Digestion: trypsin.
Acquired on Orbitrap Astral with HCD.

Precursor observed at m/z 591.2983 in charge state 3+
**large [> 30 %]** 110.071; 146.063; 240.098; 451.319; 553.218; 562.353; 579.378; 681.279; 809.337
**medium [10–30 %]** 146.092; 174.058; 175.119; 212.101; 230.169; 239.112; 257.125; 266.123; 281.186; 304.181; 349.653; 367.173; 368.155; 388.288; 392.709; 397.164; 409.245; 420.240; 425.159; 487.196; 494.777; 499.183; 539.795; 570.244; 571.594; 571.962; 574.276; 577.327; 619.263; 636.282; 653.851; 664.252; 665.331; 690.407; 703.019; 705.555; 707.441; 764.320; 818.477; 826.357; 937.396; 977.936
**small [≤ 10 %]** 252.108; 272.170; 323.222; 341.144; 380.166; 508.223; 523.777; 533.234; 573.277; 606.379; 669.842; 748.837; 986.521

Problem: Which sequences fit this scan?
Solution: [+42.0106]-MNHQQQQQQQK[+304.2071]
Posterior probability: 0.99

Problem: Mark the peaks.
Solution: y1 at 451.319, b4 at 553.218, b6 at 809.337, y2-NH3 at 562.353, y2 at 579.378, immonium H at 110.071, a1 at 146.063, b5 at 681.279, int. QQ at 257.125, b1 at 174.058, y3 at 707.441, b7 at 937.396, a3 at 397.164, b3 at 425.159, y3-NH3 at 690.407, b5-NH3 at 664.252, y4-NH3 at 818.477, int. HQ at 266.123, b8^2 at 533.234, int. NH at 252.108, int. NHQ at 380.166, b5^2 at 341.144